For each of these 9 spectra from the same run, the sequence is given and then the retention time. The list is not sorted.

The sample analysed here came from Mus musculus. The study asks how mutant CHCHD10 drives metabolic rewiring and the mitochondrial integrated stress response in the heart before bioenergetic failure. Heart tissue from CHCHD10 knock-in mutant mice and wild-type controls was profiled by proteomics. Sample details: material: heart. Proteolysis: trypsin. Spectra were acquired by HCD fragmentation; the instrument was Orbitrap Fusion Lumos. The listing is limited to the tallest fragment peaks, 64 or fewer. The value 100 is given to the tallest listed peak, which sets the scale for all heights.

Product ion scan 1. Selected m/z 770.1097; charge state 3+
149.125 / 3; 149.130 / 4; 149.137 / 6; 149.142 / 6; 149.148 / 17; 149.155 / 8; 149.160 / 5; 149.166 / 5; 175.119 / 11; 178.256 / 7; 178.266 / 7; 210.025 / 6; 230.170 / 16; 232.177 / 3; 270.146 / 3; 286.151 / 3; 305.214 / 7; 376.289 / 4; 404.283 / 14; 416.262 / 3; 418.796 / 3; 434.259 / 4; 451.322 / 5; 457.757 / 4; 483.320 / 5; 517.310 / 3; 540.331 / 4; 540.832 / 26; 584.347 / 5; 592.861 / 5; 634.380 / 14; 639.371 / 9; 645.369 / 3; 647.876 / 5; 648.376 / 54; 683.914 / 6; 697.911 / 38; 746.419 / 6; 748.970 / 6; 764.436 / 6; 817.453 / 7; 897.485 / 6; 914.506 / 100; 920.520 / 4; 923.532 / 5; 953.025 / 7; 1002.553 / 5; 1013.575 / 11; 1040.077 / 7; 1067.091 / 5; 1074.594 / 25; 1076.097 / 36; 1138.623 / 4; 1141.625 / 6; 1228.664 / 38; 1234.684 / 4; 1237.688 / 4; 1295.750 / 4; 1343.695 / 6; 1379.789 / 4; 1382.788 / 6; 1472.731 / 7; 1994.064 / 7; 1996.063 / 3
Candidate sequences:
#1 (tmtpro)-VK(tmtpro)EDSQVPATQTLQR (confidence 99%)
Fragment ions:
175.119 y(1)
416.262 y(3)
517.310 y(4)
645.369 y(5)
746.419 y(6)
817.453 y(7)
914.506 y(8)
457.757 y(8) 2+
1013.575 y(9)
1141.625 y(10)
1228.664 y(11)
1343.695 y(12)
1472.731 y(13)
953.025 y(14) 2+
404.283 b(1)
418.796 b(2) 2+
483.320 b(3) 2+
540.832 b(4) 2+
584.347 b(5) 2+
1295.750 b(6)
648.376 b(6) 2+
697.911 b(7) 2+
286.151 y(2)-NH3
897.485 y(8)-NH3
639.371 b(6)-H2O 2+
376.289 a(1)
764.436 parent-NH3 3+
270.146 int(PAT)
305.214 tag ion
Recorded at 34.0 min

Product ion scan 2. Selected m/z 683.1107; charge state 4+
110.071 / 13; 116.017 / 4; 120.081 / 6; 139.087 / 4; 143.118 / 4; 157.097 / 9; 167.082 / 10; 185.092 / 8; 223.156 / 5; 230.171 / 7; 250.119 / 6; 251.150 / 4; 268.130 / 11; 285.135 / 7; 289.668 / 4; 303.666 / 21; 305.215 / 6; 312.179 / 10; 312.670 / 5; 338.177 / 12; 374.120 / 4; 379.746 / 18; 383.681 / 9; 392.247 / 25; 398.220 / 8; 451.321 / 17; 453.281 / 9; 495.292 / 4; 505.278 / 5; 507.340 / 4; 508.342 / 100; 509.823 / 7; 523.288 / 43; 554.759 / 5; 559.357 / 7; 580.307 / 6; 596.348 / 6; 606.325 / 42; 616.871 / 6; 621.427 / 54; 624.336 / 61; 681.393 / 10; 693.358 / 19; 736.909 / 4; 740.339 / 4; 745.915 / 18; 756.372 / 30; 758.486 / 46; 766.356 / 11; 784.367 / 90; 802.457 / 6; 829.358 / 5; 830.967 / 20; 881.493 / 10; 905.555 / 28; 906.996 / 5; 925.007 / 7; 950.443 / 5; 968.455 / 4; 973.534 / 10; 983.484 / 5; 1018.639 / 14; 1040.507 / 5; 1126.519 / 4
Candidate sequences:
#1 (tmtpro)-SMTC(cam)PSTGLEEDVLFHIGK(tmtpro) (confidence 99%)
Fragment ions:
451.321 y(1)
508.342 y(2)
621.427 y(3)
758.486 y(4)
379.746 y(4) 2+
905.555 y(5)
453.281 y(5) 2+
1018.639 y(6)
509.823 y(6) 2+
559.357 y(7) 2+
616.871 y(8) 2+
681.393 y(9) 2+
745.915 y(10) 2+
802.457 y(11) 2+
830.967 y(12) 2+
881.493 y(13) 2+
925.007 y(14) 2+
973.534 y(15) 2+
392.247 b(1)
523.288 b(2)
624.336 b(3)
784.367 b(4)
968.455 b(6)
1126.519 b(8)
736.909 y(10)-H2O 2+
505.278 b(2)-H2O
606.325 b(3)-H2O
766.356 b(4)-H2O
950.443 b(6)-H2O
495.292 a(2)
756.372 a(4)
157.097 int(PS-CO)
167.082 int(PS-H2O)
185.092 int(PS)
223.156 int(HI-CO)
251.150 int(HI)
285.135 int(FH)
374.120 int(EED)
398.220 int(LFH)
110.071 imm(H)
120.081 imm(F)
305.215 tag ion
Recorded at 86.5 min

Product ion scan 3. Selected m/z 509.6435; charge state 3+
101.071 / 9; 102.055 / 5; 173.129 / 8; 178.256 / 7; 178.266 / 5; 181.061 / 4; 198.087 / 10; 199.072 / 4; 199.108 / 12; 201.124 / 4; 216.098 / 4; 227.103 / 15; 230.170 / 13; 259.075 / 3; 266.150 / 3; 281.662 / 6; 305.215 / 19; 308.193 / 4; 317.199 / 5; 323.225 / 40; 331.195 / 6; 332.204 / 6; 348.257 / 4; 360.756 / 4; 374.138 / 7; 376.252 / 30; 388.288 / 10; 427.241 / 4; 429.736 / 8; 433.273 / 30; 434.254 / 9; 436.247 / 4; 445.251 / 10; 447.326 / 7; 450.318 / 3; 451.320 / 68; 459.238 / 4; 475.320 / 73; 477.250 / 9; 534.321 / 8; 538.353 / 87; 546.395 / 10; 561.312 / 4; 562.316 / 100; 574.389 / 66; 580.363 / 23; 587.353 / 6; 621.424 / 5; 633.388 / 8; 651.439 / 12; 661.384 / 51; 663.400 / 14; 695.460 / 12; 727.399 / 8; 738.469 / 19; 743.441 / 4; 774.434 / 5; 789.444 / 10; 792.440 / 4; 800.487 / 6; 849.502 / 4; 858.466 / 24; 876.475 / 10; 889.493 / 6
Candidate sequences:
#1 (tmtpro)-QEVQSLSK(tmtpro) (confidence 90%)
Fragment ions:
451.320 y(1)
538.353 y(2)
651.439 y(3)
738.469 y(4)
433.273 b(1)
562.316 b(2)
661.384 b(3)
789.444 b(4)
876.475 b(5)
849.502 y(5)-NH3
858.466 b(5)-H2O
534.321 a(2)
633.388 a(3)
173.129 int(SL-CO)
198.087 int(QS-H2O)
201.124 int(SL)
216.098 int(QS)
101.071 imm(Q)
102.055 imm(E)
305.215 tag ion
Recorded at 33.8 min

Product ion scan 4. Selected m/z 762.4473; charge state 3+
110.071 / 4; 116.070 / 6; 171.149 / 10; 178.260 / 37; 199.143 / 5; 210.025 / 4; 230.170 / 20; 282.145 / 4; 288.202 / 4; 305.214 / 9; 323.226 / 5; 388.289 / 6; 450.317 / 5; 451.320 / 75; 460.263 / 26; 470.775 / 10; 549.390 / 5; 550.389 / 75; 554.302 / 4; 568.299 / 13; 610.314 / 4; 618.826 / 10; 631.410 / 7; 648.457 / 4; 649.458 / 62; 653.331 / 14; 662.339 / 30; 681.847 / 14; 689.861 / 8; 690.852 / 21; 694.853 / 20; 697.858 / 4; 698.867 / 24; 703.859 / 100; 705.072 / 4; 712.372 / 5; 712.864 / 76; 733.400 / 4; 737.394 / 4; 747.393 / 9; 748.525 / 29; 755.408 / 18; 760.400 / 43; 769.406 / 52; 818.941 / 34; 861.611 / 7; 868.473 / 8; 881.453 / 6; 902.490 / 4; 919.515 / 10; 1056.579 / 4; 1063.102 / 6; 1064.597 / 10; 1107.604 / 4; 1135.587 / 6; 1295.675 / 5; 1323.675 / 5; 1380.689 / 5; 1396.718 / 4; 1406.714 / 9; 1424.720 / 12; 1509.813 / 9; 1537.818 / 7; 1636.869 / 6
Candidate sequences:
#1 (tmtpro)-IRTEDSETSTLVVVK(tmtpro) (confidence 99%)
Fragment ions:
451.320 y(1)
550.389 y(2)
649.458 y(3)
748.525 y(4)
861.611 y(5)
919.515 b(5)
460.263 b(5) 2+
1135.587 b(7)
568.299 b(7) 2+
618.826 b(8) 2+
1323.675 b(9)
662.339 b(9) 2+
1424.720 b(10)
712.864 b(10) 2+
1537.818 b(11)
769.406 b(11) 2+
1636.869 b(12)
818.941 b(12) 2+
868.473 b(13) 2+
902.490 b(5)-NH3
610.314 b(8)-NH3 2+
653.331 b(9)-H2O 2+
1406.714 b(10)-H2O
703.859 b(10)-H2O 2+
760.400 b(11)-H2O 2+
1107.604 a(7)
1295.675 a(9)
1396.718 a(10)
1509.813 a(11)
171.149 int(VV-CO)
199.143 int(VV)
305.214 tag ion
Recorded at 53.6 min

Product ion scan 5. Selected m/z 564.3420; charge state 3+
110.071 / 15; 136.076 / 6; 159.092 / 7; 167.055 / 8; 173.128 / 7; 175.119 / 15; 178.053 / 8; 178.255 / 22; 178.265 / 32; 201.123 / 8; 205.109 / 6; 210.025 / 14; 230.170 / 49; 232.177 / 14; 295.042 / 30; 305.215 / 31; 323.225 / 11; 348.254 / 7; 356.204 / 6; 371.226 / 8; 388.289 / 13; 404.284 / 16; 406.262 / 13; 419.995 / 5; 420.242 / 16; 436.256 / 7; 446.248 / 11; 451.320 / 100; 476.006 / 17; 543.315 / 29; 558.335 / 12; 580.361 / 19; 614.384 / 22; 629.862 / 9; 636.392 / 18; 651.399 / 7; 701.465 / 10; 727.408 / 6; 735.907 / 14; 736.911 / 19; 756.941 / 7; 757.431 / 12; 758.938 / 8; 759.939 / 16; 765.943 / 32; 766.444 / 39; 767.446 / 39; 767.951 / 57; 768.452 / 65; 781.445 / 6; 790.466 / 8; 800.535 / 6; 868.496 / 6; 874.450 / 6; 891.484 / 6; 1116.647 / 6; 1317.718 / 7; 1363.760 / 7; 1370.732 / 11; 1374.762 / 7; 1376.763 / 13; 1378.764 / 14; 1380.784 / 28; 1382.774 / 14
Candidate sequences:
#1 (tmtpro)-DSIRDVHIK(tmtpro) (confidence 95%)
Fragment ions:
451.320 y(1)
701.465 y(3)
800.535 y(4)
636.392 y(8) 2+
420.242 b(1)
891.484 b(5)
446.248 b(5) 2+
558.335 parent-H2O 3+
110.071 imm(H)
305.215 tag ion
Recorded at 34.1 min

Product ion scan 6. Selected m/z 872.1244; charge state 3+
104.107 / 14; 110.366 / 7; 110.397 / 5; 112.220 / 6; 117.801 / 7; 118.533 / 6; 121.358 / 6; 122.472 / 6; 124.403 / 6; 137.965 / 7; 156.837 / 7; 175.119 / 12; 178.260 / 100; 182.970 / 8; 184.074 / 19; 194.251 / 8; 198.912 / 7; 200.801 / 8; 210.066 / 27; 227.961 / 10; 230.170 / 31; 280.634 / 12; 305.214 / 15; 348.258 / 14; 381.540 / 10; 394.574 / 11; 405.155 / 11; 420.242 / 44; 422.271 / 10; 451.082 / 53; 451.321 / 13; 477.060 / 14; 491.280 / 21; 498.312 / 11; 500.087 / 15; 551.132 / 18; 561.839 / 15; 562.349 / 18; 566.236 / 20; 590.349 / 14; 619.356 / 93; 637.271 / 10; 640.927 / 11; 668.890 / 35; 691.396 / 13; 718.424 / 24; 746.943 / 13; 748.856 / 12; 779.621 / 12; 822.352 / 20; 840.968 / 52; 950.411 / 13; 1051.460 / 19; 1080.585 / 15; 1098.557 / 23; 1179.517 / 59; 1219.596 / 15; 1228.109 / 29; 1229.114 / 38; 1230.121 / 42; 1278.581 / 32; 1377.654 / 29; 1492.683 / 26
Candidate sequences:
#1 (tmtpro)-DGNK(tmtpro)VDVVGATQGQAGSC(cam)SR (confidence 99%)
Fragment ions:
175.119 y(1)
566.236 y(5)
637.271 y(6)
822.352 y(8)
950.411 y(9)
1051.460 y(10)
1179.517 y(12)
1278.581 y(13)
1377.654 y(14)
1492.683 y(15)
420.242 b(1)
561.839 b(5) 2+
619.356 b(6) 2+
668.890 b(7) 2+
718.424 b(8) 2+
405.155 y(3)-NH3
305.214 tag ion
Recorded at 30.8 min

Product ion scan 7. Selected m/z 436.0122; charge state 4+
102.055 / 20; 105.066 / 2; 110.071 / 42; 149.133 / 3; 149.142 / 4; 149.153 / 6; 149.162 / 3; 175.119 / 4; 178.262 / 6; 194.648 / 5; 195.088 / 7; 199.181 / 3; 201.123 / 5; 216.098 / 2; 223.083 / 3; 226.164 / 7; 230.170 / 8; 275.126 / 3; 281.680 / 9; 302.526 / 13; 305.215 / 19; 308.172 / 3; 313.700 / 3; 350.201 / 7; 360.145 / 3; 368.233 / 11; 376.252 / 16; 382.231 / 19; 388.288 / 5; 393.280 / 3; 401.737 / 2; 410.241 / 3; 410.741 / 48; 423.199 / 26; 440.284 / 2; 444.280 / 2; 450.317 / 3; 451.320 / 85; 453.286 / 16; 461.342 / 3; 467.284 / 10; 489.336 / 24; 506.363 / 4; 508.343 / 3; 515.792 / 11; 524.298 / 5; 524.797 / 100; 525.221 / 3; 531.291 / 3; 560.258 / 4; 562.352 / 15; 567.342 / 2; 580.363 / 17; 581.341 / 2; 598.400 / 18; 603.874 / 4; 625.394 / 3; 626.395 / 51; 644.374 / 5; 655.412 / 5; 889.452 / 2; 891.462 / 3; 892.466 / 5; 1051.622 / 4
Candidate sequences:
#1 (tmtpro)-ALHHGIDLEK(tmtpro) (confidence 99%)
Fragment ions:
451.320 y(1)
226.164 y(1) 2+
580.363 y(2)
376.252 b(1)
489.336 b(2)
626.395 b(3)
313.700 b(3) 2+
382.231 b(4) 2+
410.741 b(5) 2+
467.284 b(6) 2+
524.797 b(7) 2+
350.201 b(7) 3+
581.341 b(8) 2+
562.352 y(2)-H2O
281.680 y(2)-H2O 2+
401.737 b(5)-H2O 2+
515.792 b(7)-H2O 2+
461.342 a(2)
598.400 a(3)
195.088 int(HG)
275.126 int(HH)
308.172 int(HGI)
423.199 int(HGID)
102.055 imm(E)
110.071 imm(H)
305.215 tag ion
Recorded at 35.2 min

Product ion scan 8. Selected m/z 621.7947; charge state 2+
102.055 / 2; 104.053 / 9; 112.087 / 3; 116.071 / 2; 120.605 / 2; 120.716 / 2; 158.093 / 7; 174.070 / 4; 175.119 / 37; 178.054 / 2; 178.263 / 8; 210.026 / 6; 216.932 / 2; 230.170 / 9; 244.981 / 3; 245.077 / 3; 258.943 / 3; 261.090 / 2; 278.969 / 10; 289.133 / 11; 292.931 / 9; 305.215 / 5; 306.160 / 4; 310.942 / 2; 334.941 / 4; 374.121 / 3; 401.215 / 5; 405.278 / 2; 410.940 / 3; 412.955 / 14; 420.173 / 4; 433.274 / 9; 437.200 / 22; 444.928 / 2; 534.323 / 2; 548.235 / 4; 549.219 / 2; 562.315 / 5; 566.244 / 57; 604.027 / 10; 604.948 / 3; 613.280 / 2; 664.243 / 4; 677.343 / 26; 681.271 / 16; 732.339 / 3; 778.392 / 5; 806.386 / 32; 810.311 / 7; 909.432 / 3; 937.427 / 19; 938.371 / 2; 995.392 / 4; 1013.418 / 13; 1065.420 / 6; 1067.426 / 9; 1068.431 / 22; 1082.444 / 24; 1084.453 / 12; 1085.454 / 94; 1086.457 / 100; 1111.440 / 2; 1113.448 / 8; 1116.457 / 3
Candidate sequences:
#1 (tmtpro)-QEDEMMR (confidence 99%)
Fragment ions:
175.119 y(1)
306.160 y(2)
437.200 y(3)
566.244 y(4)
681.271 y(5)
810.311 y(6)
433.274 b(1)
562.315 b(2)
677.343 b(3)
806.386 b(4)
937.427 b(5)
158.093 y(1)-NH3
289.133 y(2)-NH3
420.173 y(3)-NH3
548.235 y(4)-H2O
549.219 y(4)-NH3
664.243 y(5)-NH3
405.278 a(1)
534.323 a(2)
778.392 a(4)
909.432 a(5)
613.280 parent-NH3 2+
374.121 int(EDE)
102.055 imm(E)
104.053 imm(M)
112.087 imm(R-NH3)
305.215 tag ion
Recorded at 20.0 min

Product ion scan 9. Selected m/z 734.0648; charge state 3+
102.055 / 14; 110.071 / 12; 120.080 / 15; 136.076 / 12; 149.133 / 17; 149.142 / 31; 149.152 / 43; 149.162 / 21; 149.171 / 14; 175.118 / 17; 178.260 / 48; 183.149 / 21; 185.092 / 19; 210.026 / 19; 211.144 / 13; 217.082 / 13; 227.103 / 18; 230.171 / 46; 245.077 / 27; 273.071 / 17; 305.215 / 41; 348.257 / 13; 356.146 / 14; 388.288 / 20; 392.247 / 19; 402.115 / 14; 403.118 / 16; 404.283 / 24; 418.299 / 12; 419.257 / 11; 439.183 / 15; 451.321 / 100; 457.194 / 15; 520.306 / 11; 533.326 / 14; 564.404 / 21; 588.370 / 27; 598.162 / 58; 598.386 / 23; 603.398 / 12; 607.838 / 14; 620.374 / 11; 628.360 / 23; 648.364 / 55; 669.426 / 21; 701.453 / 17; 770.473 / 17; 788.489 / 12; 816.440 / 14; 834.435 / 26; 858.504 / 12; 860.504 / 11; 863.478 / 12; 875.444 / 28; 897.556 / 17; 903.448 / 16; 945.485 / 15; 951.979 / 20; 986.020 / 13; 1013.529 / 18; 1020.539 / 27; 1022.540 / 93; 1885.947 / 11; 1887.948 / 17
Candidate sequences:
#1 (tmtpro)-VEGPEEIRWFSDK(tmtpro) (confidence 90%)
Fragment ions:
451.321 y(1)
628.360 y(7) 2+
834.435 y(11) 2+
404.283 b(1)
533.326 b(2)
816.440 b(5)
945.485 b(6)
607.838 b(8) 2+
875.444 b(12) 2+
102.055 imm(E)
120.080 imm(F)
305.215 tag ion
Recorded at 70.8 min